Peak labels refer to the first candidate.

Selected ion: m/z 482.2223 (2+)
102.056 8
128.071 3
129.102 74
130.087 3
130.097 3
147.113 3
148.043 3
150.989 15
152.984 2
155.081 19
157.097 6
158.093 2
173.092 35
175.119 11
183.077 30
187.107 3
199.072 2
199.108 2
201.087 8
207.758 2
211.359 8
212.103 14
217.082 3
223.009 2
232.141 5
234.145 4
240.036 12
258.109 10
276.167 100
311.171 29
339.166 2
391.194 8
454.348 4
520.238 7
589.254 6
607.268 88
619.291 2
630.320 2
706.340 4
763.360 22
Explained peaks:
y1 +R	175.119
y2 +T	276.167
y3 +D	391.194
y4 +E	520.238
y5 +S	607.268
y6 +V	706.340
y7 +G	763.360
b2 +EA	201.087
b3 +G	258.109
y1-NH3	158.093
y5-H2O	589.254
b2-H2O	183.077
b4-H2O	339.166
a1	102.056
a2	173.092
int(GV-CO)	129.102
int(GV)	157.097
int(VS)	187.107
int(SE-H2O)	199.072
int(SE)	217.082
Top hit: EAGVSEDTR, 0.99
Modifications: none
Precursor mass error: -0.5 ppm
Backbone bonds with an ion: 7 of 8
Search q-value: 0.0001
Protein: Small ribosomal subunit protein uS13 (rpsM, P20282)
Residues: 36-44

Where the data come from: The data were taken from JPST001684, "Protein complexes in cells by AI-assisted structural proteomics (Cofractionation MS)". The origin of the sample is Bacillus subtilis subsp. subtilis str. 168. Sample details: strain: 168. The protease here was trypsin. Spectra from Q Exactive.